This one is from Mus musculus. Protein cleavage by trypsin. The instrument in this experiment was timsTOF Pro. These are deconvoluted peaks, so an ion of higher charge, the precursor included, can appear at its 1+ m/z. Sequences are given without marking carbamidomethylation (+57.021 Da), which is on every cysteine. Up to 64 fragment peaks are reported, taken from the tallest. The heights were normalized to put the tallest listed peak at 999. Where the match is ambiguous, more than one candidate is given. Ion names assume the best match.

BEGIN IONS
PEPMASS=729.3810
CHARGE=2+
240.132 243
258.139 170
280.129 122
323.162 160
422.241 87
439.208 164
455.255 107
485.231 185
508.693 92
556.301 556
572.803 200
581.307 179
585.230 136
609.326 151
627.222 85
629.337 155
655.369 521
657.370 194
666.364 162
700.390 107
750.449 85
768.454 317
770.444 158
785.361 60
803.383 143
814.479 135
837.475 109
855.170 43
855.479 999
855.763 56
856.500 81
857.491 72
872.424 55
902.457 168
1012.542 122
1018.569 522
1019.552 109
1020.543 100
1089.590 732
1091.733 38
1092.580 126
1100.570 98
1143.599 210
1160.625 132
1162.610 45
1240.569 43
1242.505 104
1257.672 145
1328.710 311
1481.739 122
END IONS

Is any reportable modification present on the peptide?
No reportable modification.

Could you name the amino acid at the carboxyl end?
R (arginine).

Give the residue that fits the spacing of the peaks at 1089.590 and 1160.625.
gap=71.035; residue=alanine (A); residue mass=71.037

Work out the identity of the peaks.
- 556.301: y4
- 655.369: y5 +V
- 768.454: y6 +L
- 855.479: y7 +S
- 1089.590: y9 +AY
- 1160.625: y10 +A
- 1257.672: y11 +P
- 629.337: y11^2
- 1328.710: y12 +A
- 803.383: b8
- 902.457: b9 +V
- 837.475: y7-18
- 1143.599: y10-17
- 280.129: b3-18
- 240.132: int. APA

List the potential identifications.
EAPAAYSLVIMHR 99%